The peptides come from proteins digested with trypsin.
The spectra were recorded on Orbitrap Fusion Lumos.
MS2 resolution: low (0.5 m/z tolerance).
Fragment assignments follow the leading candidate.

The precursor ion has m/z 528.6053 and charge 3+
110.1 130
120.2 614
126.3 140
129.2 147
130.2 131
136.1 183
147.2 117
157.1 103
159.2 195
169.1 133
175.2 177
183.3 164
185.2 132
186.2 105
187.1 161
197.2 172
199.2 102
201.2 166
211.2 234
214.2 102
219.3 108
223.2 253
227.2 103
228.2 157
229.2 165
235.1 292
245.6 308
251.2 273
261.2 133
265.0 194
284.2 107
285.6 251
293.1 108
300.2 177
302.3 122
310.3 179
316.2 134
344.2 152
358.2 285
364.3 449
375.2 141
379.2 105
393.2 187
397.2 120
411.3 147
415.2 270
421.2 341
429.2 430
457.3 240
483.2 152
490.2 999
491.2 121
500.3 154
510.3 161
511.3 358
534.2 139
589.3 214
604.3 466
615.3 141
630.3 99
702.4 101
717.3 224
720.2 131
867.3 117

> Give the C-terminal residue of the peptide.
Arginine, R.

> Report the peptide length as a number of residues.
It contains 12 residues.

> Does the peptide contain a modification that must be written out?
Negative.

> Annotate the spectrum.
120.2 = imm. F, 159.2 = imm. W, 175.2 = y1, 197.2 = y3++, 245.6 = y4++, 293.1 = b2, 375.2 = y3-H2O, 393.2 = y3, 421.2 = b3, 490.2 = y4, 491.2 = y4 M+1, 534.2 = b4, 604.3 = y5, 717.3 = y6, 720.2 = b5, 867.3 = b6

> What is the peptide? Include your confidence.
YEQIWFLNPAFR 0.99

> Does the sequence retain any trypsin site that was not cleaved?
Missed cleavages: none.

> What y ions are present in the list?
y1, y3, y4, y5 and y6.

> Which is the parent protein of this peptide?
Uncharacterized protein (SPN3US_0232, G5DEX5), residues 214 to 225.

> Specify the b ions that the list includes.
b2, b3, b4, b5 and b6.